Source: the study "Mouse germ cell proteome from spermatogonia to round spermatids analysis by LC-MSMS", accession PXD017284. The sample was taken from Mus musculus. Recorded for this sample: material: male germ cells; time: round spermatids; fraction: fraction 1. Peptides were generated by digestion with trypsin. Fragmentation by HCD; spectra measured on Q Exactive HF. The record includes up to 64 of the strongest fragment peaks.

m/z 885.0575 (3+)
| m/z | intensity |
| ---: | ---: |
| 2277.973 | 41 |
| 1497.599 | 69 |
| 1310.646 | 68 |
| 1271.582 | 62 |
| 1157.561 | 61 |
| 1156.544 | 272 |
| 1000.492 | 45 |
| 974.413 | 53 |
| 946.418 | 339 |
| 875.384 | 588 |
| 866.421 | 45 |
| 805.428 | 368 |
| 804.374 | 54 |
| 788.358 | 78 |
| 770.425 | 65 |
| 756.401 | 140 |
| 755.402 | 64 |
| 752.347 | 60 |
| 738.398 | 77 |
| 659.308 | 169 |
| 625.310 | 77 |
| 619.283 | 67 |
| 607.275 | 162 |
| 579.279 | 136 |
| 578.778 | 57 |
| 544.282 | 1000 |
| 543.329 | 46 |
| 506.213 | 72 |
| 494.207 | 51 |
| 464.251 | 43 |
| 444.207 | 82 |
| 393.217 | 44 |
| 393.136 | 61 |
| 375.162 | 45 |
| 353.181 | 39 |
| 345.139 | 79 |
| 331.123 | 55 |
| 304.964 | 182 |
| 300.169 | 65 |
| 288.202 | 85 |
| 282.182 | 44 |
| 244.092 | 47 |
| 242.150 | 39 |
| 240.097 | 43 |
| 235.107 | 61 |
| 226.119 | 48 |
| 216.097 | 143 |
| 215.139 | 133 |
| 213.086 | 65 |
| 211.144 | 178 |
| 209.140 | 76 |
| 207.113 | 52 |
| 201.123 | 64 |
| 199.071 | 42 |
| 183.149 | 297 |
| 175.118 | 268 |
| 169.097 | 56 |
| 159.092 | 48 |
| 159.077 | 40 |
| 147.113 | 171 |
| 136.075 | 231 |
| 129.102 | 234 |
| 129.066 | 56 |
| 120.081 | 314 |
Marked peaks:
120.081 → immonium F
129.066 → int(GA)
159.077 → int(TG)
175.118 → y1
183.149 → int(PL-CO)
207.113 → a2
211.144 → int(PL)
213.086 → int(DP)
216.097 → int(GAS)
235.107 → b2
282.182 → int(PLA)
345.139 → int(SGAE)
375.162 → b4-H2O
544.282 → y5
578.778 → y11^2
619.283 → b6-H2O
659.308 → y6
788.358 → y7
804.374 → b9-H2O
875.384 → y8
946.418 → y9
1271.582 → y12
1497.599 → b16
Peptide matches:
#1 SFTGMLGGASSGAEEDPLASEDPSNAR: fairly high, 90%
Molecular formula: C108H169N31O45S
Precursor error: -3.9 ppm
Share of listed intensity explained: 52%
Backbone bonds with an ion: 9 of 26
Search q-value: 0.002
Protein match: Kinesin family member 13B (Kif13b, A0A286YCV9)
Protein positions: 1672-1698
Protein's organism: Mus musculus
Order not shown by the fragments: S1-F2, T3-E15, P17-L18, P23-A26